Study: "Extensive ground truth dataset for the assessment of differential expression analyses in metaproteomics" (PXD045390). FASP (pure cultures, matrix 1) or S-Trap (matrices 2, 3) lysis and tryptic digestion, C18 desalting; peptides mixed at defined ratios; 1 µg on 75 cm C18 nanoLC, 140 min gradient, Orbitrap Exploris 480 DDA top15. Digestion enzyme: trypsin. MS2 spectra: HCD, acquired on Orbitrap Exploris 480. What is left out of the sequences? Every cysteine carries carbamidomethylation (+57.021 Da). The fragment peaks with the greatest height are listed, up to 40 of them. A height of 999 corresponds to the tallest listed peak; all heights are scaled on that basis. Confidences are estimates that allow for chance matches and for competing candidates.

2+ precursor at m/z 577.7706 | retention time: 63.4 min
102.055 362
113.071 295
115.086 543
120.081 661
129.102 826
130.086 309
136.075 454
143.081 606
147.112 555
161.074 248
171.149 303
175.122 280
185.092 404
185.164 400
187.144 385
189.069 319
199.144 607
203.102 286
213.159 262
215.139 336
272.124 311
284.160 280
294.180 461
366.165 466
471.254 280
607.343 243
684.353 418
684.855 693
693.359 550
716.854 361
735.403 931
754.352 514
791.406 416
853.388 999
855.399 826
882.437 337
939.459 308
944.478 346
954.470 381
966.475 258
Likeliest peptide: GMICGSSAMLK
Match probability: 90%
PTMs: only the fixed ones
Share of listed intensity explained: 23%
Backbone bonds with an ion: 4 of 10
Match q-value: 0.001
Measured neutral mass: 1153.527 Da
Ions assigned:
y(1)-H2O 129.102
y(1)-NH3 130.086
y(1) 147.112
a(2) 161.074
b(2) 189.069
y(7) 693.359
y(8) 853.388
y(9) 966.475
Another precursor seems to contribute: AAEM[Oxidation]GAEAIFK (2+, m/z 577.28): b(2) 143.081, b(3) 272.124, y(2) 294.180, y(5) 607.343, y(7) 735.403, y(8) 882.437